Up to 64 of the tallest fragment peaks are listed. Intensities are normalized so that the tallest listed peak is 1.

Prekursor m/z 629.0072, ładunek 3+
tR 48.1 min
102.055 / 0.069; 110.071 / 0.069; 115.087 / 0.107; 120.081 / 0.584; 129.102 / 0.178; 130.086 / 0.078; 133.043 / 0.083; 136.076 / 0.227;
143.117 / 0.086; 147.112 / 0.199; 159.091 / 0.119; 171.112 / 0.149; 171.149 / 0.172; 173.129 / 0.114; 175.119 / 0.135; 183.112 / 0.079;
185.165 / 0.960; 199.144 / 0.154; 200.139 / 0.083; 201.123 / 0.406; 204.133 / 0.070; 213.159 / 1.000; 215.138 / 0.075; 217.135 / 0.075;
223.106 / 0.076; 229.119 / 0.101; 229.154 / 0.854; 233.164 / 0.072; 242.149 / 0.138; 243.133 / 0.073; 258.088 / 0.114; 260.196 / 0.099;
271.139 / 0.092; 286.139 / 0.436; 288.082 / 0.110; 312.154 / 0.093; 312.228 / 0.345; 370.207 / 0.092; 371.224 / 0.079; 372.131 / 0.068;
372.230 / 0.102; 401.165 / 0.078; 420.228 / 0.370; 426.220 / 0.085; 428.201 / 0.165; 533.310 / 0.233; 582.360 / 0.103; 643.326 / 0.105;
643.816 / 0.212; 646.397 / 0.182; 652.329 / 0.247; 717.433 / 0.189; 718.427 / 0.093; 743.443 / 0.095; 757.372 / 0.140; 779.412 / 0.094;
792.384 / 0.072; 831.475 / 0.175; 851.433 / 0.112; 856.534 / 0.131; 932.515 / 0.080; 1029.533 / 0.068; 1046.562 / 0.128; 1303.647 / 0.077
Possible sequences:
#1 VLVVGNPC[Carbamidomethyl]NTNALIC[Carbamidomethyl]LK, 0.99
Chemical formula: C81H141N23O24S2
Precursor mass error: +1.9 ppm
Intensity explained: 51%
Cleavages seen: 12 of 16
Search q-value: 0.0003
Order not shown by the fragments: V1-L2, V4-N6, P7-C8
Peaks accounted for: {"y1-H2O": 129.102, "y1-NH3": 130.086, "imm. C(cam)": 133.043, "y1": 147.112, "int VV-CO": 171.149, "a2": 185.165, "int VV": 199.144, "b2": 213.159, "int PC[Carbamidomethyl]": 258.088, "y2": 260.196, "int VGN": 271.139, "b3": 312.228, "int VVGN": 370.207, "int NPC[Carbamidomethyl]": 372.131, "y3": 420.228, "y4": 533.310, "b6": 582.360, "y11-H2O++": 643.326, "y11-NH3++": 643.816, "y5": 646.397, "y11++": 652.329, "y6": 717.433, "y7": 831.475, "y8": 932.515, "y9-NH3": 1029.533, "y9": 1046.562, "y11": 1303.647}

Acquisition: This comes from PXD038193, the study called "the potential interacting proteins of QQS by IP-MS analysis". This sample is of Arabidopsis thaliana origin. Sample details: material: anthers; time: flower stage 12-15; genotype: QQS overexpression (35S:QQS-Flag); extract: anti-FLAG immunoprecipitation. Proteolytic enzyme: trypsin. Note that the data were acquired on LTQ with HCD fragmentation.